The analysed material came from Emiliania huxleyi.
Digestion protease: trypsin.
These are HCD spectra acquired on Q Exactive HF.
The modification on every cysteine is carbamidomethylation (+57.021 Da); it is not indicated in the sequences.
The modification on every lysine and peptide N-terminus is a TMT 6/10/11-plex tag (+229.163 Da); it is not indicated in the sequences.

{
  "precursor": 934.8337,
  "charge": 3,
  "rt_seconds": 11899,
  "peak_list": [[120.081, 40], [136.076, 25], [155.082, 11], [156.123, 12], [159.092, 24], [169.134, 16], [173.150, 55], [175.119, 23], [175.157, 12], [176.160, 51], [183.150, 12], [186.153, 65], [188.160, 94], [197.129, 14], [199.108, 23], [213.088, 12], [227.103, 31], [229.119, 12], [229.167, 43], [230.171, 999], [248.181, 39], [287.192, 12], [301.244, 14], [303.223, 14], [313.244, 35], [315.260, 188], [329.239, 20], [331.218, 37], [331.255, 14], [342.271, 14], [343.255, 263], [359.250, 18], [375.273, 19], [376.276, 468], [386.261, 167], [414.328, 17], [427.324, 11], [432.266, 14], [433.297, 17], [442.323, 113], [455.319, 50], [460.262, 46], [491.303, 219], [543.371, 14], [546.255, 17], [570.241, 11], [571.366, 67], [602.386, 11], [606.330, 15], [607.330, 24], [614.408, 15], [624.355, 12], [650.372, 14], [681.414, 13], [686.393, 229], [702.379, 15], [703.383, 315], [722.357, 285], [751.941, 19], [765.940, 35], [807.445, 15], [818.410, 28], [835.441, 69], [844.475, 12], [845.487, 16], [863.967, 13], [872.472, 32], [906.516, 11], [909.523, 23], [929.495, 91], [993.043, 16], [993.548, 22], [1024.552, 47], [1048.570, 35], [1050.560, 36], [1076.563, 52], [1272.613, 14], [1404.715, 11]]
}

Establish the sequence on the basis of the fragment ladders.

In neutral form, the 3+ precursor at m/z 934.8337 has a mass of 2801.479 Da.

Reading the y ions from the C-terminus, with water plus a proton (19.018) as the start:
y1 376.276: +357.258 = K(+229.16)
y2 491.303: +115.027 = D
y3 606.330: +115.027 = D
y4 703.383: +97.053 = P
y5 818.410: +115.027 = D
y(n) 1272.613: +454.203 = a stretch that the mass alone does not identify
Last y ion to whole peptide (MH+): 1529.87 = a stretch that the mass alone does not identify

b ladder, read from the N-terminal end, beginning with a proton (1.007):
b1 343.255: +342.248 = L/I with the terminal +229.16
b2 442.323: +99.068 = V
b3 571.366: +129.043 = E
b4 686.393: +115.027 = D
b5 872.472: +186.079 = W
b6 929.495: +57.023 = G
b7 1076.563: +147.068 = F

The complement of y 1272.613 lies 454.32 from b 1076.563: a mass that would fit K(+229.16) + P

These singly charged ions give only part of the sequence: LVEDWGF[454.32 Da][454.203 Da]DPDDK. Each L may be isoleucine.

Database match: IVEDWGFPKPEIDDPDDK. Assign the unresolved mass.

454.32 Da is PK[+229.1629], whose residues add up to 454.311.
454.203 Da is PEID, whose residues add up to 454.206.
Whole peptide: calculated 2801.473 Da, measured 2801.479.

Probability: 0.99
Peaks accounted for: 120.081: F immonium | 159.092: W immonium | 199.108: internal PE-CO | 213.088: internal DP | 227.103: internal PE | 229.119: internal VE | 230.171: cleaved tag | 315.260: a1 | 343.255: b1 | 359.250: y1-NH3 | 376.276: y1 | 414.328: a2 | 427.324: internal PK-CO | 442.323: b2 | 455.319: internal PK | 491.303: y2 | 543.371: a3 | 570.241: internal PEIDD | 571.366: b3 | 602.386: internal FPK | 606.330: y3 | 681.414: internal PKPE | 686.393: b4 | 703.383: y4 | 765.940: b9²⁺ | 818.410: y5 | 844.475: a5 | 863.967: y11²⁺ | 872.472: b5 | 909.523: internal PKPEID | 929.495: b6 | 993.043: b13²⁺ | 993.548: b13²⁺ 13C | 1048.570: a7 | 1050.560: b14²⁺ | 1076.563: b7 | 1272.613: y9